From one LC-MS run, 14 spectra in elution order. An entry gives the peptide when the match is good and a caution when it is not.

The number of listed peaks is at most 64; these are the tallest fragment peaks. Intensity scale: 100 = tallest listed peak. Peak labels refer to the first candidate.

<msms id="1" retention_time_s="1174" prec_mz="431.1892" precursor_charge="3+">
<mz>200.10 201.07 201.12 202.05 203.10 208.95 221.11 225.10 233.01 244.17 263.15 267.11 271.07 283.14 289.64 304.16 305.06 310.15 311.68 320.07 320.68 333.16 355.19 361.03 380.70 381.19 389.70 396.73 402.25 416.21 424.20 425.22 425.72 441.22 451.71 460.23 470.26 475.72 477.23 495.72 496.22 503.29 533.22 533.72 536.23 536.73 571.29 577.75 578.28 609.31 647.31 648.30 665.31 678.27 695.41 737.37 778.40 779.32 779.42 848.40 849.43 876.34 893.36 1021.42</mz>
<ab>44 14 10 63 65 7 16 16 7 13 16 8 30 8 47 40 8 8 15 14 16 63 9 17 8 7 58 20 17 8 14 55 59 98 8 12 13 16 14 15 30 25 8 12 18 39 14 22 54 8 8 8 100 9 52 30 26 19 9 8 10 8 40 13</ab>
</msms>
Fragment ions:
200.10  b2
203.10  y2
310.15  b4-H2O
381.19  b5-H2O
425.22  b9-H2O^2
425.72  b9-H2O^2+i
496.22  b6-NH3
536.23  b10-H2O^2
536.73  b10-NH3^2
678.27  y5
779.32  y6
849.43  b9-H2O
876.34  y7-NH3
893.36  y7
1021.42  y9
ID: AQAGANTRPC[Cysteinyl]PS
Probability correct: 0.85
Modified residues: cysteinylation on C10
Explained intensity: 27%
Cleavages seen: 6 of 11
Protein match: Basement membrane-specific heparan sulfate proteoglycan core protein (HSPG2, P98160)
Residues: 4380-4391
Neutral mass: 1290.546 Da
Order taken from the database: A1-Q2, G4-A5, R8-C10, P11-S12

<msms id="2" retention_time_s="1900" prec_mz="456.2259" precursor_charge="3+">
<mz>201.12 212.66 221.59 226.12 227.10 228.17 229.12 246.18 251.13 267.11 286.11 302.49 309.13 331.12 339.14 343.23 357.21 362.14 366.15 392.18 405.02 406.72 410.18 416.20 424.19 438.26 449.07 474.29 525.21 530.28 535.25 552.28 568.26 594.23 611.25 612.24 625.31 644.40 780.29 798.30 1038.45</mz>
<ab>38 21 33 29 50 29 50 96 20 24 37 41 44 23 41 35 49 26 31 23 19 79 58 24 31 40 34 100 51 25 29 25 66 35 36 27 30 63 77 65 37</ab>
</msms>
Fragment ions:
246.18  y2
309.13  b3
331.12  int NTD
357.21  y3-H2O
362.14  b7^2
410.18  b4
474.29  y4
525.21  b5
594.23  b6-H2O
612.24  b6
644.40  y6
780.29  b8
ID: HGNTDSE[Dehydrated]GIVEVK
Probability correct: 0.80
Close rivals: HGNTDS[Dehydrated]EGIVEVK - 0.10
Protein match: Complement factor I (CFI, P05156)
Residues: 118-130
Neutral mass: 1365.656 Da

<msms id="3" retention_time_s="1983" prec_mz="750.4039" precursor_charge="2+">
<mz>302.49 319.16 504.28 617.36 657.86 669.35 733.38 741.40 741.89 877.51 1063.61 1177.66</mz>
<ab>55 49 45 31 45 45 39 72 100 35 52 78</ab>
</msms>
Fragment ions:
319.16  y3
504.28  y4
617.36  y5
657.86  y11^2
741.40  prec-H2O^2
741.89  prec-NH3^2
877.51  y7
1063.61  y9
1177.66  y10
ID: QGHNSVFLIK[Carbamidomethyl]GDK
Probability correct: 0.65
Neutral mass: 1498.793 Da

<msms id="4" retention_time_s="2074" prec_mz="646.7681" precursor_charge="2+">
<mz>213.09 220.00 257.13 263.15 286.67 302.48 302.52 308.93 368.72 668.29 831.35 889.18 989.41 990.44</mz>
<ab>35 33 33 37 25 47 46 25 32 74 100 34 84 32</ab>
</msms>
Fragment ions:
668.29  y5
831.35  y6
989.41  y8
ID: DSTGTYTC[Cysteinyl]VAR
Probability correct: 0.35
Neutral mass: 1291.522 Da

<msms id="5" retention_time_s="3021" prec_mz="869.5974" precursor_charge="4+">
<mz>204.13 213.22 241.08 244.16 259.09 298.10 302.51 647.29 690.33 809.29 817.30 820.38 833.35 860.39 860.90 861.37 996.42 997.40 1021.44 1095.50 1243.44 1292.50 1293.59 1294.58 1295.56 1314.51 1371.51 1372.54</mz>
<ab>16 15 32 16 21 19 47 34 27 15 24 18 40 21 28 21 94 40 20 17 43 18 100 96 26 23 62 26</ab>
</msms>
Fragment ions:
204.13  y2
690.33  y7
817.30  b10-H2O
1021.44  y10
1243.44  y11
1314.51  y12
1371.51  y13
ID: EGGGDSSASSPTEEEQEQGEIGAC[Cysteinyl]SDEGTAQEGK
Probability correct: 0.40
Neutral mass: 3474.360 Da

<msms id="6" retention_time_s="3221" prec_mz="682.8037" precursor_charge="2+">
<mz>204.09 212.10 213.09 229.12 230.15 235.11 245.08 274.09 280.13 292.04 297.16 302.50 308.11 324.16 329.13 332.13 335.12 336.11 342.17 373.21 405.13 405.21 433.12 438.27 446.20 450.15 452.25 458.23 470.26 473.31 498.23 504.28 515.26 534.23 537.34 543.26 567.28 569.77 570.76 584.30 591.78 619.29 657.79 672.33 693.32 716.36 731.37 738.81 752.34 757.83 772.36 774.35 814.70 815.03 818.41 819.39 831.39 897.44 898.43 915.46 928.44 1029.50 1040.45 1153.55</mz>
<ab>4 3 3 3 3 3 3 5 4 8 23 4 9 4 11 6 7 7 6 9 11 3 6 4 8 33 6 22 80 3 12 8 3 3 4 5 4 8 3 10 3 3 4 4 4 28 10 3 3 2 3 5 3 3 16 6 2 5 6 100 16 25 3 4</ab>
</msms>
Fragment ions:
212.10  int NP
308.11  a2
324.16  int PPE
336.11  b2
373.21  y3
433.12  b3-NH3
446.20  int NPSF
450.15  b3
452.25  y4-H2O
458.23  y8^2
470.26  y4
515.26  y9^2
543.26  int PSFNP
567.28  y5-NH3
584.30  y5
731.37  y6
818.41  y7
898.43  y8-NH3
915.46  y8
1029.50  y9
ID: C[Cysteinyl]LNPSFNPPEK
Probability correct: 0.85
Modified residues: cysteinylation on C1
Explained intensity: 59%
Cleavages seen: 7 of 10
Protein match: Follistatin-related protein 1 (FSTL1, Q12841)
Residues: 221-231
Neutral mass: 1363.593 Da
Order taken from the database: C1-L2, P9-K11

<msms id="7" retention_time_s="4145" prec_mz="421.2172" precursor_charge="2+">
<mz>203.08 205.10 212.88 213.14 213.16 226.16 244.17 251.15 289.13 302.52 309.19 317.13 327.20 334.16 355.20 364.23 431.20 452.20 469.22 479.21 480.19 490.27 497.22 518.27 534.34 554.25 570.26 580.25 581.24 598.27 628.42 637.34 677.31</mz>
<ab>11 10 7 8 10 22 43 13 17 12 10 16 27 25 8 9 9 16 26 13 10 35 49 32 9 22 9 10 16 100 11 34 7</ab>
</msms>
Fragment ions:
205.10  b2
226.16  y2-H2O
244.17  y2
309.19  y3-H2O
327.20  y3
334.16  b3-H2O
490.27  y4
497.22  b4-H2O
580.25  b5-H2O
598.27  b5
637.34  y5
677.31  b6-H2O
ID: GFFYT[Dehydrated]PK
Probability correct: 0.90
Modified residues: dehydration on T5
Explained intensity: 57%
Cleavages seen: 4 of 6
Neutral mass: 840.420 Da
Order taken from the database: G1-F2, P6-K7

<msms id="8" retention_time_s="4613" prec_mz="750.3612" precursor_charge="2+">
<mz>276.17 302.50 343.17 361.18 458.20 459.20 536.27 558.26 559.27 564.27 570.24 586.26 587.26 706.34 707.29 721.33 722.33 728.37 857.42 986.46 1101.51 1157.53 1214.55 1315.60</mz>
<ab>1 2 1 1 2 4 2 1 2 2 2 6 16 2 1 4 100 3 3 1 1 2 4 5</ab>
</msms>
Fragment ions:
276.17  y2
728.37  y6
857.42  y7
986.46  y8
1157.53  y10
1214.55  y11
1315.60  y12
ID: AITGGNEEGFFTTR
Probability correct: 0.90
Modified residues: none
Explained intensity: 11%
Cleavages seen: 7 of 13
Protein match: Isoform C of Fibulin-1 (FBLN1, P23142-4)
Residues: 620-633
Neutral mass: 1498.708 Da
Order taken from the database: A1-I2, G5-N6, G9-T12, T13-R14

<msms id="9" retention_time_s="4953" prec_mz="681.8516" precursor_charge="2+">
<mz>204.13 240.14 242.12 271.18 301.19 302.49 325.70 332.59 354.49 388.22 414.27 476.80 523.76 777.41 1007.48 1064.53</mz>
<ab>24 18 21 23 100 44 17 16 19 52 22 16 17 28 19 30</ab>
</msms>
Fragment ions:
204.13  y2
301.19  y3
414.27  y4
523.76  y10-H2O^2
777.41  y7
1064.53  y10
ID: AGGLGTEFSELPGK
Probability correct: 0.90
Modified residues: none
Explained intensity: 47%
Cleavages seen: 5 of 13
Protein match: Nestin (NES, P48681)
Residues: 1147-1160
Neutral mass: 1361.689 Da
Order taken from the database: A1-L4, G5-E7, F8-E10, G13-K14

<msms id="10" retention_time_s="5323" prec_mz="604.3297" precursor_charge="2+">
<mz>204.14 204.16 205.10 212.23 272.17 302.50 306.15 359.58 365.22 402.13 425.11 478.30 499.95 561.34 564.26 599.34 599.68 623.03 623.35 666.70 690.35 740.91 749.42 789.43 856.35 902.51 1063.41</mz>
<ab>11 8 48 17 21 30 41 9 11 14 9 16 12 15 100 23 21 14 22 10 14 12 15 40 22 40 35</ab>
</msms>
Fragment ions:
205.10  y1
306.15  y2
365.22  int PPAV
478.30  int PPAVI
690.35  b7
789.43  b8
902.51  b9
ID: ISSHPPAVITW
Probability correct: 0.85
Modified residues: none
Explained intensity: 33%
Cleavages seen: 4 of 10
Protein match: Protogenin (PRTG, Q2VWP7)
Residues: 158-168
Neutral mass: 1206.645 Da
Order taken from the database: I1-A7

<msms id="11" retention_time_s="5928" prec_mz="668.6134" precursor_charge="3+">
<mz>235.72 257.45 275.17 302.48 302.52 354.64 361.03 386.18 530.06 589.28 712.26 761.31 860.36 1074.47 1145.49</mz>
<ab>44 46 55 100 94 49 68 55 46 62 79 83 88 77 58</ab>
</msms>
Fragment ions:
275.17  y2
712.26  b6
761.31  y5
860.36  y6
1074.47  y8
1145.49  y9
ID: TM[Oxidation]GYQDFADVVC[Cysteinyl]YTQK
Probability correct: 0.40
Neutral mass: 2002.818 Da

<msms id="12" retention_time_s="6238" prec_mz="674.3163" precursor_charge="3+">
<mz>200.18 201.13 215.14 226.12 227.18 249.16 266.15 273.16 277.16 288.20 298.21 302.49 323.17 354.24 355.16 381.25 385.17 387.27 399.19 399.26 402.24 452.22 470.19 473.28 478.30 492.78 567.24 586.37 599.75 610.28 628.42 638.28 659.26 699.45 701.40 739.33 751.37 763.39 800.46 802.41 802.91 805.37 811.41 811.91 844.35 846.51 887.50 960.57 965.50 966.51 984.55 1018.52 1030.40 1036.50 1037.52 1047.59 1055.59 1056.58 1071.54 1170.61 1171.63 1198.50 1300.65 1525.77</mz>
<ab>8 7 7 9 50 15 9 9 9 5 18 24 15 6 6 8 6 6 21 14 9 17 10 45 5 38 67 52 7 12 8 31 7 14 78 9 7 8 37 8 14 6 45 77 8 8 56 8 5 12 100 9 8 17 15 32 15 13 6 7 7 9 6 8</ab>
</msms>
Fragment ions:
249.16  a2
277.16  b2
599.75  y10^2
659.26  y4
844.35  y6
1030.40  y8
1198.50  y10
ID: LYIFQASPADAGQYVC[Cysteinyl]R
Probability correct: 0.25
Neutral mass: 2019.927 Da

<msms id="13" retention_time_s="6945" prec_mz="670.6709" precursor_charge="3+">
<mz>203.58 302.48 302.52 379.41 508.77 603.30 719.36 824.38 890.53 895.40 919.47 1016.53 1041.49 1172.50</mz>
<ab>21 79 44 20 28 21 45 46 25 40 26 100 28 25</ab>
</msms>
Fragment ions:
508.77  y8^2
719.36  y5
895.40  b8
1016.53  y8
ID: THPLMDEAVPSIFNRPW
Probability correct: 0.90
Modified residues: none
Explained intensity: 39%
Cleavages seen: 3 of 16
Protein match: Semaphorin-6A (SEMA6A, Q9H2E6)
Residues: 394-410
Neutral mass: 2008.991 Da
Order taken from the database: T1-A8, P10-I12, F13-W17

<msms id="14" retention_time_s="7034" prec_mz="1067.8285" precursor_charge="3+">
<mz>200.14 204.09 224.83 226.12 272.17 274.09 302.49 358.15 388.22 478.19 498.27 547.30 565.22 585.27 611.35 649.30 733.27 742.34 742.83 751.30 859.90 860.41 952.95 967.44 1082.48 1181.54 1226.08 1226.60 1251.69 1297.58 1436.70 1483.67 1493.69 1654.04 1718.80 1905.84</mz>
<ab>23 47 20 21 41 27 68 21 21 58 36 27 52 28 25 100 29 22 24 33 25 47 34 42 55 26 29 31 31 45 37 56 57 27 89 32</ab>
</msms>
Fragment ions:
226.12  int PQ
478.19  b4
547.30  int PIAHQ
565.22  b5
585.27  b10^2
649.30  b11^2
733.27  b6-H2O
742.34  b12^2
751.30  b6
859.90  y16^2
860.41  y16^2+i
952.95  y17^2
967.44  y8
1082.48  y9
1181.54  y10
1226.08  y22^2
1297.58  b11
1483.67  b12
1493.69  y14
1718.80  y16
ID: D[Dehydrated]GWHSWPIAHQWPQGPSAVDAAFSWEEK
Probability correct: 0.35
Neutral mass: 3200.464 Da

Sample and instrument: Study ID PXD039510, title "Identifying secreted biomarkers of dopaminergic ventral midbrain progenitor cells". The sample is from Homo sapiens. Recorded for this sample: method: label-free LC-MS/MS, Q Exactive HF-X. The protease used was trypsin. The method of fragmentation was HCD.